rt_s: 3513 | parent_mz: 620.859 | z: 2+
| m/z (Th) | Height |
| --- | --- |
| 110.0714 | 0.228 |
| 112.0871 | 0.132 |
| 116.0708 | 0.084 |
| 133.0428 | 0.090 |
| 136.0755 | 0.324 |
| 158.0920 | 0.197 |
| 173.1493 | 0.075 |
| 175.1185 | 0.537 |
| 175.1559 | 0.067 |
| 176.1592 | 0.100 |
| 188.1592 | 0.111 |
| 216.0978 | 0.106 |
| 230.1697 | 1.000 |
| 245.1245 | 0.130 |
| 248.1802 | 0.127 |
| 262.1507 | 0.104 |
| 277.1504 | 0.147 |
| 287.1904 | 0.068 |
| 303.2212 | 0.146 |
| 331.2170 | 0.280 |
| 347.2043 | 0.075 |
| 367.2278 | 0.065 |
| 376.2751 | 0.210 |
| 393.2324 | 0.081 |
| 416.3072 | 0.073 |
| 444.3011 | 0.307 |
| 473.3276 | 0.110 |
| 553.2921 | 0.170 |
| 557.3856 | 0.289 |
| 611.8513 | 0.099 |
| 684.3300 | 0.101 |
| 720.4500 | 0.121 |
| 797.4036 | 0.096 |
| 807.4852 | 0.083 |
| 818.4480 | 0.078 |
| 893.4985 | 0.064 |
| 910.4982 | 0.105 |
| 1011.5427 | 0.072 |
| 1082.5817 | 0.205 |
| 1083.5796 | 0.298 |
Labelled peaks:
- y1, 175.12
- y2, 262.15
- y6, 684.33
- y8, 910.50
- b1, 331.22
- b2, 444.30
- b3, 557.39
- b4, 720.45
- b5, 807.49
- y1-NH3, 158.09
- y2-NH3, 245.12
- a1, 303.22
- a2, 416.31
- prec-H2O++, 611.85
- immonium R-NH3, 112.09
- immonium Y, 136.08
- tag ion, 230.17
Assignment: [+229.1629]-TLIYSATSR (likely, 75%); or none of these (long shot, 25%)
Precursor neutral mass: 1239.703 Da

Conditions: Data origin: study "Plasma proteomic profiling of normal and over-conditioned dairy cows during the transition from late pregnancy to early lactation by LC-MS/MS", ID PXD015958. The sample material stems from Bos taurus. The study asks how the plasma proteome of dairy cows changes during the transition from late pregnancy to early lactation, and whether it differs between over-conditioned (high body condition score) and normal cows. Plasma from 5 cows per group at days -49, +7 and +21 relative to calving was measured by TMT 10plex quantitative proteomics, with a pooled internal standard in each plex. The sample: strain: Holstein; material: blood plasma. Cleavage enzyme: trypsin. The instrument used was Q Exactive Plus.